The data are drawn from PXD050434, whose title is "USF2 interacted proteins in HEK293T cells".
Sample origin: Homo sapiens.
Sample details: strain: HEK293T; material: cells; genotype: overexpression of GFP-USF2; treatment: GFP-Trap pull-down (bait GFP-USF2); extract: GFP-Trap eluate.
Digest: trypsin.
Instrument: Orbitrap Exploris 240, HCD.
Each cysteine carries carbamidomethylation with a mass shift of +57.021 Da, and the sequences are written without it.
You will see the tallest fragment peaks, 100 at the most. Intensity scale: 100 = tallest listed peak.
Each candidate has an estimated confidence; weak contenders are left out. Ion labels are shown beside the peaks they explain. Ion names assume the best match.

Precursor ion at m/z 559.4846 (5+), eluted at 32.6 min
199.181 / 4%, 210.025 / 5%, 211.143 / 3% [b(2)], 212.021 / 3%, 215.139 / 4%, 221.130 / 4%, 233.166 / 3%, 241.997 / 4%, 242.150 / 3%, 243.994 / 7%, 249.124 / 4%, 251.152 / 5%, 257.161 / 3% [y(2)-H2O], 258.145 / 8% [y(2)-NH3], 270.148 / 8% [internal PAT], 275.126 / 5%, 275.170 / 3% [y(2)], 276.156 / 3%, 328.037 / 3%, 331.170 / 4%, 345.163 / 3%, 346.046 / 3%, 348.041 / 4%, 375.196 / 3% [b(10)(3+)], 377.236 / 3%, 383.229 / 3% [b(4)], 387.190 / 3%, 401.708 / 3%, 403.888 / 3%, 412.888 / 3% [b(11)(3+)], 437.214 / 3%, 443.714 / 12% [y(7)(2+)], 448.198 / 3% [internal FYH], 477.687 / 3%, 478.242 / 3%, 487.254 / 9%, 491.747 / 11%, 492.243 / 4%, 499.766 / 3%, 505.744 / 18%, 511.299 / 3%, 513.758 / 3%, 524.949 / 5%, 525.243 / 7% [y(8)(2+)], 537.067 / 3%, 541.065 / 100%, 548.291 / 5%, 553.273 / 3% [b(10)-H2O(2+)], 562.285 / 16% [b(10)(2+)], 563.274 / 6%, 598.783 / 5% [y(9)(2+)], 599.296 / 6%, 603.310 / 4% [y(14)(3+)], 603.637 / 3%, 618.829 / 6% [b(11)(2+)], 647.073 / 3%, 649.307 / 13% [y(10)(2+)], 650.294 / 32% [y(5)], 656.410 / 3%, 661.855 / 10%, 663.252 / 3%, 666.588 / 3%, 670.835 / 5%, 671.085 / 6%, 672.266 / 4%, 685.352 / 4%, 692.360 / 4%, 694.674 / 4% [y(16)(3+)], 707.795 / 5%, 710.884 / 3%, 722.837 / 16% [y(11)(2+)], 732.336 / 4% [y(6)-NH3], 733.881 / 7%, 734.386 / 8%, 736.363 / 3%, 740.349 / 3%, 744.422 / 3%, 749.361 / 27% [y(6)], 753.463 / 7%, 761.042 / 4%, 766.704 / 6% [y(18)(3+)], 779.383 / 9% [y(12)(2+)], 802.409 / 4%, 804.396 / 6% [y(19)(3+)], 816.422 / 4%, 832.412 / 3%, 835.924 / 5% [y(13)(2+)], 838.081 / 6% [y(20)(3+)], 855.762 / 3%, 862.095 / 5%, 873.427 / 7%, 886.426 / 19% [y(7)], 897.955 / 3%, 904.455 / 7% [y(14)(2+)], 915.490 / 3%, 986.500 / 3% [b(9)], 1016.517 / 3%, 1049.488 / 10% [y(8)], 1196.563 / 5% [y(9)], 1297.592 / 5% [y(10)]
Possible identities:
- LPATLTDHHHLLFTFYHVSCQQK, firm
Modified residues: only the fixed ones; Theoretical neutral mass: 2792.3857 Da; Precursor mass error: +0.3 ppm; Backbone bonds with an ion: 16 of 22; Observed mass: 2792.387 Da; Stretches of unproven order: L1-P2, T6-D7, S19-Q21, Q22-K23